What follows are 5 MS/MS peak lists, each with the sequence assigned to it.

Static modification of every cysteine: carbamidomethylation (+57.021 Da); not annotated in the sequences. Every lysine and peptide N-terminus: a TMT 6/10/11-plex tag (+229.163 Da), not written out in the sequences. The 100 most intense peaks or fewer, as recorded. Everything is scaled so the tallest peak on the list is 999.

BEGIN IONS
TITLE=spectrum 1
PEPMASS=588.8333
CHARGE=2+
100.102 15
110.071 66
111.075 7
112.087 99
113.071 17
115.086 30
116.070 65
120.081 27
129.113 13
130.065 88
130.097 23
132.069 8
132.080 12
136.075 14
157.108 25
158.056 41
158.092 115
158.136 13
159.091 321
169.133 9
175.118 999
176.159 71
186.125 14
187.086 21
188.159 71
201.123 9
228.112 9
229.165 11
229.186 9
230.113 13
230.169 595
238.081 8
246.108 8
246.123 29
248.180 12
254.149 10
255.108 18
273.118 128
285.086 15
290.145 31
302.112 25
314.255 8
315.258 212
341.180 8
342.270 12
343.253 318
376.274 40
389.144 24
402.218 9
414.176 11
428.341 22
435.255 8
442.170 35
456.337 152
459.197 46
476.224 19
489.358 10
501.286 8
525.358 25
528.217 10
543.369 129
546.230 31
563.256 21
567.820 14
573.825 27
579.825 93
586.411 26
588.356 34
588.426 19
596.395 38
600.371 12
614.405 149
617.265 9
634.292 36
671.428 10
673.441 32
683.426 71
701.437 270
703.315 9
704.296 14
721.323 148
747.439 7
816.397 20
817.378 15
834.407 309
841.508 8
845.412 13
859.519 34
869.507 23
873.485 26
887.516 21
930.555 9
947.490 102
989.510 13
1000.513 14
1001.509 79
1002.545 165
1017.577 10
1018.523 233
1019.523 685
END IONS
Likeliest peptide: IISASWDR
Match probability: 0.99
Other candidates: none
Measured neutral mass: 1175.652 Da
Assignments: 112.087 is Imm-R-NH3; 129.113 is Imm-R; 157.108 is y1-H2O+; 158.092 is y1-NH3+; 159.091 is Imm-W; 175.118 is y1+; 201.123 is IS internal; 230.169 is tag ion; 246.108 is SAS internal; 273.118 is y2-NH3+; 290.145 is y2+; 302.112 is WD internal; 315.258 is a1+; 343.253 is b1+; 389.144 is SWD internal; 428.341 is a2+; 456.337 is b2+; 459.197 is y3-NH3+; 476.224 is y3+; 525.358 is b3-H2O+; 543.369 is b3+; 546.230 is y4-NH3+; 563.256 is y4+; 579.825 is precursor-H2O++; 586.411 is a4+; 596.395 is b4-H2O+; 614.405 is b4+; 617.265 is y5-NH3+; 634.292 is y5+; 673.441 is a5+; 683.426 is b5-H2O+; 701.437 is b5+; 703.315 is y6-H2O+; 704.296 is y6-NH3+; 721.323 is y6+; 816.397 is y7-H2O+; 817.378 is y7-NH3+; 834.407 is y7+; 859.519 is a6+; 869.507 is b6-H2O+; 887.516 is b6+; 1002.545 is b7+

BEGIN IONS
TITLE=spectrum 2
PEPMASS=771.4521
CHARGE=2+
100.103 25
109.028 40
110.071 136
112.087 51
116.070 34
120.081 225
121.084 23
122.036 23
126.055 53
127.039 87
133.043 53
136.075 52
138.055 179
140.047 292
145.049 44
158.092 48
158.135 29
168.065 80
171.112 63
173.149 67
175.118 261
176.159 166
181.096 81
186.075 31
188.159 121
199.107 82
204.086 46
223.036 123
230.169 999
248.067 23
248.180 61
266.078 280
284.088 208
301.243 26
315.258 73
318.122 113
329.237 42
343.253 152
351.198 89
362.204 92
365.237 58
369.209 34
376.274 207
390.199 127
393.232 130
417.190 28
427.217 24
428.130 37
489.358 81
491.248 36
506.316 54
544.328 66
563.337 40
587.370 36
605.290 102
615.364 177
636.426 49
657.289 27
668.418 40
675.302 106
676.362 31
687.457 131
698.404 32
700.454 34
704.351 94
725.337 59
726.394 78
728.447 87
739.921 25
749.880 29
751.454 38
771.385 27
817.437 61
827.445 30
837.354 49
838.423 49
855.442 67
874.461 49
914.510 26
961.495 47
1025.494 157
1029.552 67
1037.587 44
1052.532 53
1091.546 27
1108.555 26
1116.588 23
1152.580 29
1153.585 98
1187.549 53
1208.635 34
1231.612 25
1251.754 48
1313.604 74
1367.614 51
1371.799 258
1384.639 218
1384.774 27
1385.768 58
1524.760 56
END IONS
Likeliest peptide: YLGYEPTLK
Match probability: 0.90
Other candidates: none
Organism: Nematostella vectensis
Measured neutral mass: 1540.890 Da
Assignments: 136.075 is Imm-Y; 230.169 is tag ion; 365.237 is a1+; 376.274 is y1+; 393.232 is b1+; 489.358 is y2+; 506.316 is b2+; 563.337 is b3+; 687.457 is y4+; 698.404 is a4+; 726.394 is b4+; 827.445 is a5+; 855.442 is b5+

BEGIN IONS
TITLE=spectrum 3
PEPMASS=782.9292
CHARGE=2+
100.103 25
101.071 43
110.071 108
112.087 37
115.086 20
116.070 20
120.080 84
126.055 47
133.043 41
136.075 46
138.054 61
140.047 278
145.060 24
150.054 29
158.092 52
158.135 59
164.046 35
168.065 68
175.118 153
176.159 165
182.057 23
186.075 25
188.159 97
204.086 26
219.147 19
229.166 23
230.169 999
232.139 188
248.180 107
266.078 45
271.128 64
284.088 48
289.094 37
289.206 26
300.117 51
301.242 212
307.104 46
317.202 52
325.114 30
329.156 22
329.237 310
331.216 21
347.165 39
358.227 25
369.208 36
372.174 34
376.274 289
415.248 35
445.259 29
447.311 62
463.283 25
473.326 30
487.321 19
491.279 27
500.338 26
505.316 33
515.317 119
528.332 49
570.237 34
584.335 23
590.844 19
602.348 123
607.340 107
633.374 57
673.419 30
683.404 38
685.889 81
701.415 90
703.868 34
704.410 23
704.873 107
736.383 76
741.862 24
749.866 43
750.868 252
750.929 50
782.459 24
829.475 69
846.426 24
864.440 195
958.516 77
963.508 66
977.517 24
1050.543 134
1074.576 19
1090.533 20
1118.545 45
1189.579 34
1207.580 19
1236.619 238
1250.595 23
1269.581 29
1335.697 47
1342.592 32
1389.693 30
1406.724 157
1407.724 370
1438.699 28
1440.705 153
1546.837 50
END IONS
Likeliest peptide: VWSVQECAK
Match probability: 0.99
Other candidates: none
Organism: Nematostella vectensis
Measured neutral mass: 1563.844 Da
Assignments: 101.071 is Imm-Q; 133.043 is Imm-C(cam); 230.169 is tag ion; 301.242 is a1+; 329.237 is b1+; 376.274 is y1+; 447.311 is y2+; 487.321 is a2+; 515.317 is b2+; 584.335 is b3-H2O+; 602.348 is b3+; 607.340 is y3+; 673.419 is a4+; 683.404 is b4-H2O+; 701.415 is b4+; 736.383 is y4+; 829.475 is b5+; 846.426 is y5-H2O+; 864.440 is y5+; 958.516 is b6+; 963.508 is y6+; 1050.543 is y7+; 1118.545 is b7+; 1189.579 is b8+; 1236.619 is y8+

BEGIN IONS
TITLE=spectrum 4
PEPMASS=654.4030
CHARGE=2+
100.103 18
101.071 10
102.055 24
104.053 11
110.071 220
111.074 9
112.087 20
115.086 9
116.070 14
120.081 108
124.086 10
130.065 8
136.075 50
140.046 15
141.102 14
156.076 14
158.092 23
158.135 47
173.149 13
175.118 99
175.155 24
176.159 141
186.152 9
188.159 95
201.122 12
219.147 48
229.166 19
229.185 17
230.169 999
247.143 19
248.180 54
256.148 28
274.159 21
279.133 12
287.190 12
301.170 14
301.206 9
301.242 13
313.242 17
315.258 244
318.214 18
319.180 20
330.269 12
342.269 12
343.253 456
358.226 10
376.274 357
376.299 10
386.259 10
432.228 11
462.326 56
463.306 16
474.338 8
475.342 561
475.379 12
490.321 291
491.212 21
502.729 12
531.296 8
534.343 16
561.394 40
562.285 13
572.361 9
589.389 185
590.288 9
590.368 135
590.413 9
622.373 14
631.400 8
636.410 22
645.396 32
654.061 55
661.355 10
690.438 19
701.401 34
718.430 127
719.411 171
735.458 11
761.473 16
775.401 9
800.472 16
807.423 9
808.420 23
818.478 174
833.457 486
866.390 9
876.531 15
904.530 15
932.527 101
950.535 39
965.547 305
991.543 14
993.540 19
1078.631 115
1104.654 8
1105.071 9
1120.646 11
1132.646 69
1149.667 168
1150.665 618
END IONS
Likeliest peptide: LFVEDVK
Match probability: 0.99
Other candidates: none
Measured neutral mass: 1306.791 Da
Assignments: 102.055 is Imm-E; 120.081 is Imm-F; 219.147 is FV-CO internal; 230.169 is tag ion; 247.143 is FV internal; 315.258 is a1+; 343.253 is b1+; 376.274 is y1+; 462.326 is a2+; 475.342 is y2+; 490.321 is b2+; 491.212 is FVED internal; 561.394 is a3+; 572.361 is y3-H2O+; 589.389 is b3+; 590.368 is y3+; 645.396 is precursor-H2O++; 690.438 is a4+; 701.401 is y4-H2O+; 718.430 is b4+; 719.411 is y4+; 800.472 is y5-H2O+; 818.478 is y5+; 833.457 is b5+; 904.530 is a6+; 932.527 is b6+; 965.547 is y6+

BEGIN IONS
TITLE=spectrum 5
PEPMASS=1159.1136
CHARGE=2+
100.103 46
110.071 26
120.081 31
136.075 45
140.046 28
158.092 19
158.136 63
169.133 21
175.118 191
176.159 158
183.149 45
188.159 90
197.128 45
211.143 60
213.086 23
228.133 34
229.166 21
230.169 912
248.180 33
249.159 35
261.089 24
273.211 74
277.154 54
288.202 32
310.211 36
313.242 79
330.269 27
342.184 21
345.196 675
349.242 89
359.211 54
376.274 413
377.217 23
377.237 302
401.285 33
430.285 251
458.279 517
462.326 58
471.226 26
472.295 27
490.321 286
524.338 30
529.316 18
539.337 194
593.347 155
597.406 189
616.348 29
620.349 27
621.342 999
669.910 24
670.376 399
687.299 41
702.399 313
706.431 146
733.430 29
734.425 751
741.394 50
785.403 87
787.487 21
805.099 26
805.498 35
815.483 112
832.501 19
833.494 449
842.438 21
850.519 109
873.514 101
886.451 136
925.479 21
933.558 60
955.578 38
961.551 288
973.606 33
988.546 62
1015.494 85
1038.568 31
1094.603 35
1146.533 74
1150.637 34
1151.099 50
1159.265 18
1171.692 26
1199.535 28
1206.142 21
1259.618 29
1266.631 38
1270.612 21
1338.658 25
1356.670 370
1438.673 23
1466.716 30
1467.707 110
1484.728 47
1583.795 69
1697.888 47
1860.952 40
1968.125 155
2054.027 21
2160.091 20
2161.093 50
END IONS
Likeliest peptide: DIYIVQPLMETDMYK
Match probability: 0.99
Other candidates: none
Organism: Nematostella vectensis
Measured neutral mass: 2316.213 Da
Assignments: 136.075 is Imm-Y; 183.149 is PL-CO internal; 211.143 is PL internal; 228.133 is VQ internal; 230.169 is tag ion; 249.159 is IY-CO internal; 261.089 is ME internal; 277.154 is IY internal; 342.184 is PLM internal; 345.196 is b1+; 376.274 is y1+; 430.285 is a2+; 458.279 is b2+; 471.226 is PLME internal; 539.337 is y2+; 593.347 is a3+; 621.342 is b3+; 670.376 is y3+; 687.299 is PLMETD internal; 706.431 is a4+; 734.425 is b4+; 785.403 is y4+; 805.498 is a5+; 815.483 is b5-H2O+; 833.494 is b5+; 886.451 is y5+; 933.558 is a6+; 961.551 is b6+; 1015.494 is y6+; 1146.533 is y7+; 1171.692 is b8+; 1259.618 is y8+; 1338.658 is y9-H2O+; 1356.670 is y9+; 1466.716 is y10-H2O+; 1467.707 is y10-NH3+; 1484.728 is y10+; 1583.795 is y11+

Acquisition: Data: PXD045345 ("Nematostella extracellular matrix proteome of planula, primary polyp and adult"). Material from Nematostella vectensis was analysed. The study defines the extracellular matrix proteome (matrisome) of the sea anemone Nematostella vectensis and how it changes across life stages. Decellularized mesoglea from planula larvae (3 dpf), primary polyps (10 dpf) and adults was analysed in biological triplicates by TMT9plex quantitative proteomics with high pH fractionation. Protein digestion was performed with trypsin. Spectra were acquired on Q Exactive.